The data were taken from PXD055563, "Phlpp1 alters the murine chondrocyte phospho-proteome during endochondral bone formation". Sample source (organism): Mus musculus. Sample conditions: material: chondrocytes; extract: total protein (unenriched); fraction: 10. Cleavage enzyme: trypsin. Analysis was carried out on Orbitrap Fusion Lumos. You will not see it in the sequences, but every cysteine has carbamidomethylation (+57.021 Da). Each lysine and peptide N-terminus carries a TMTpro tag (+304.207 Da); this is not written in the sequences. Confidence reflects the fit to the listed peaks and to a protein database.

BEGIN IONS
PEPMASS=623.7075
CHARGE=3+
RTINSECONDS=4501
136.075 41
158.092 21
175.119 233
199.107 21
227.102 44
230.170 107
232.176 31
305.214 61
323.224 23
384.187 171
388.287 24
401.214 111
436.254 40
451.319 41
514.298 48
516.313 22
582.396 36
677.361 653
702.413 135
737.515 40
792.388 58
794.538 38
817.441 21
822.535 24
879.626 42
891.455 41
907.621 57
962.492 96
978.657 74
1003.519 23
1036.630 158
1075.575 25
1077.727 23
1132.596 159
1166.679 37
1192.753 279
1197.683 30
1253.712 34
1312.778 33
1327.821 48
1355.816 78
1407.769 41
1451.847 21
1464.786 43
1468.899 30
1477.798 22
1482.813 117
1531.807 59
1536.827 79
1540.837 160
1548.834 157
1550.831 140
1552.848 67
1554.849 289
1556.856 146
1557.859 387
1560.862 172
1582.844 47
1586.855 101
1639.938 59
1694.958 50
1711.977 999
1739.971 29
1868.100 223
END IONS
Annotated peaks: y1 +R 175.119; y3 +PE 401.214; y4 +L 514.298; y5 +Y 677.361; y6 +D 792.388; y7 +V 891.455; y8 +A 962.492; y9 +I 1075.575; y10 +G 1132.596; b1 +K 737.515; b2 +G 794.538; b3 +I 907.621; b4 +A 978.657; b5 +V 1077.727; b6 +D 1192.753; b7 +Y 1355.816; b8 +L 1468.899; y1-NH3 158.092; y3-NH3 384.187; a3 879.626; a7 1327.821; Imm-Y 136.075; whole tag 305.214
First choice: KGIAVDYLPER
How sure: 99%
Monoisotopic mass: 1868.1017 Da
Mass error: -0.5 ppm
Bonds covered: 9 of 10
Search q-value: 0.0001
From protein: Prolyl 4-hydroxylase subunit alpha-1 (P4ha1, Q60715)
Location: 276-286
Protein's organism: Mus musculus
Observed mass: 1868.101 Da
Order not fixed by the main ion series: P9-E10